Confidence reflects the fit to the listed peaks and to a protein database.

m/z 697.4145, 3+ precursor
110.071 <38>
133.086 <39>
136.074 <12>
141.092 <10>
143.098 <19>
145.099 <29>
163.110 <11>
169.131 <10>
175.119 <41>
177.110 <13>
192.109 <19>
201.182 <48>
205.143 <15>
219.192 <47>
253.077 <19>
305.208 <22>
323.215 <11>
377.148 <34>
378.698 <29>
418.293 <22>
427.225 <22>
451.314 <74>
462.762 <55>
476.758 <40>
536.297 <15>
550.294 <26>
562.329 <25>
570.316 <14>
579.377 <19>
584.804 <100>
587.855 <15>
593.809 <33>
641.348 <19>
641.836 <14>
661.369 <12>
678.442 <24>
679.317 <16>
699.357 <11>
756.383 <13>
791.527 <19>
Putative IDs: {"[iTRAQ8plex]-GAHEGPVFSILVQK[iTRAQ8plex]": 0.99}
Mods: an iTRAQ 8-plex tag on the N-terminus and an iTRAQ 8-plex tag on K14
Mass error: +3.4 ppm
Bond coverage: 9 of 13
Protein match: Echinoderm microtubule-associated protein-like 1 (C7M84_007343, A0A3R7QC40)
Protein positions: 526-539
Protein's organism: Penaeus vannamei
Order taken from the database: G1-G5
Annotated peaks:
110.071 <38> immonium H
133.086 <39> ?
136.074 <12> ?
141.092 <10> ?
143.098 <19> ?
145.099 <29> ?
163.110 <11> ?
169.131 <10> ?
175.119 <41> ?
177.110 <13> ?
192.109 <19> ?
201.182 <48> ?
205.143 <15> ?
219.192 <47> ?
253.077 <19> ?
305.208 <22> ?
323.215 <11> ?
377.148 <34> ?
378.698 <29> b5^2
418.293 <22> ?
427.225 <22> b6^2
451.314 <74> y1
462.762 <55> ?
476.758 <40> b7^2
536.297 <15> ?
550.294 <26> b8^2
562.329 <25> ?
570.316 <14> ?
579.377 <19> y2
584.804 <100> b9-H2O^2
587.855 <15> ?
593.809 <33> b9^2
641.348 <19> b10-H2O^2
641.836 <14> ?
661.369 <12> ?
678.442 <24> y3
679.317 <16> ?
699.357 <11> ?
756.383 <13> b5
791.527 <19> y4

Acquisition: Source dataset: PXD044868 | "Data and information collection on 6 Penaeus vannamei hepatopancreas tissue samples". The sample comes from Penaeus vannamei. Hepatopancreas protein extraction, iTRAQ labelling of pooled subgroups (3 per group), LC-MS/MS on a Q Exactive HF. Sample details: material: hepatopancreas; treatment: white spot syndrome virus infection; time: 12 h post infection. Digestion of the proteins employed trypsin. Recorded on Q Exactive HF.